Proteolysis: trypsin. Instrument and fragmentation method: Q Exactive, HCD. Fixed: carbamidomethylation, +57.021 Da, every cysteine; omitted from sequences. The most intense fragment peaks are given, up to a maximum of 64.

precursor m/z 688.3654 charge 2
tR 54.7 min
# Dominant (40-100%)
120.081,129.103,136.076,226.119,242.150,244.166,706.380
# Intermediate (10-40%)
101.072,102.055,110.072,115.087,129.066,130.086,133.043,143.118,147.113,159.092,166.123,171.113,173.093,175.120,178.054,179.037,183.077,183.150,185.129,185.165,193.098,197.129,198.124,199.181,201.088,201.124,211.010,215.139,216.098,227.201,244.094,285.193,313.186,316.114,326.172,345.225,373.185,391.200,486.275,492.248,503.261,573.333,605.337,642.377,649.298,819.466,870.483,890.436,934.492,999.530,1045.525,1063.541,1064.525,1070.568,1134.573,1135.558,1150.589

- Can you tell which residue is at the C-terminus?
  Lysine (K)

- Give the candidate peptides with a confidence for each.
  AGLAEDLTLTM[Oxidation]PK
ID confidence: very high, 99%

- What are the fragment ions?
  147.11 = y(1) | 244.17 = y(2) | 391.20 = y(3) | 492.25 = y(4) | 605.34 = y(5) | 706.38 = y(6) | 819.47 = y(7) | 934.49 = y(8) | 1063.54 = y(9) | 1134.57 = y(10) | 129.07 = b(2) | 242.15 = b(3) | 313.19 = b(4) | 129.10 = y(1)-H2O | 130.09 = y(1)-NH3 | 999.53 = y(9)-CH4SO | 1045.53 = y(9)-H2O | 1070.57 = y(10)-CH4SO | 101.07 = a(2) | 285.19 = a(4) | 316.11 = int(AED) | 102.06 = imm. E

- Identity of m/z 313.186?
  The ion observed at m/z 313.186 is b(4). It represents the first 4 residues (AGLA), charge 1+.

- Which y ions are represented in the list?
  y1, y2, y3, y4, y5, y6, y7, y8, y9 and y10.